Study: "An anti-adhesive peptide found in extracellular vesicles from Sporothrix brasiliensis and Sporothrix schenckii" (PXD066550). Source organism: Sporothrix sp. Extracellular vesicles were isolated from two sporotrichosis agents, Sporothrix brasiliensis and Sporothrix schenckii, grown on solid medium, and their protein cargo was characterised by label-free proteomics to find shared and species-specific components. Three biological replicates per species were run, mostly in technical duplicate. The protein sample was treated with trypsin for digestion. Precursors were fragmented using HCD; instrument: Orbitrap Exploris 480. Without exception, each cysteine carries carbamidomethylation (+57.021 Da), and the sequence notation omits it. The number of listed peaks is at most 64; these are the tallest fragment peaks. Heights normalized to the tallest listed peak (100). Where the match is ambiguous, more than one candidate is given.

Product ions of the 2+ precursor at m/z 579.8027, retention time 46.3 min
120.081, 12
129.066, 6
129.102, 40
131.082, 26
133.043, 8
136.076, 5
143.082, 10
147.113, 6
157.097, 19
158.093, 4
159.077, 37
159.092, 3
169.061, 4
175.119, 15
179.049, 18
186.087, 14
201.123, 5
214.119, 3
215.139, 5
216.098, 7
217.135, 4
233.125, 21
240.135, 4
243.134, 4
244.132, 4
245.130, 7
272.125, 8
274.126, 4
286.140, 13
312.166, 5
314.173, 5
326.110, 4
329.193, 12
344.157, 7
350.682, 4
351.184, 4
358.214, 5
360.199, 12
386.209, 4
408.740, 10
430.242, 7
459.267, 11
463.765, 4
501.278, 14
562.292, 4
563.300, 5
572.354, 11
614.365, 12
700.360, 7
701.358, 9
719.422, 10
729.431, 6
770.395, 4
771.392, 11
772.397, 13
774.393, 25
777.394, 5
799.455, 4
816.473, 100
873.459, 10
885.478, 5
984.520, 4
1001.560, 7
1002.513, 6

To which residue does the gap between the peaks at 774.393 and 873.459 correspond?
It works out to 99.066, which fits valine (V) (residue mass 99.068).

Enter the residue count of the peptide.
It has 11 residues.

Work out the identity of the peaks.
175.12: y1; 329.19: y3; 430.24: y4; 501.28: y5; 614.37: y6; 774.39: y7; 873.46: y8; 1002.51: y9; 157.10: b2; 286.14: b3; 158.09: y1-NH3; 312.17: y3-NH3; 129.10: a2; 133.04: imm C(cam)

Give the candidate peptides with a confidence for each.
* GVEVCIATPGR [very strong, 99%]

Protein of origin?
RNA helicase (DBP2, A0ABP0BAG1, Sporothrix eucalyptigena), residues 242 to 252 (not unique: other genes encoding it, 1).

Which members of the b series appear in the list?
b2 and b3.

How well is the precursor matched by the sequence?
Against the calculated m/z of 579.8004, the error is +3.9 ppm.

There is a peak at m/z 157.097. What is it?
The ion observed at m/z 157.097 is b2. It represents the first 2 residues (GV), charge 1+.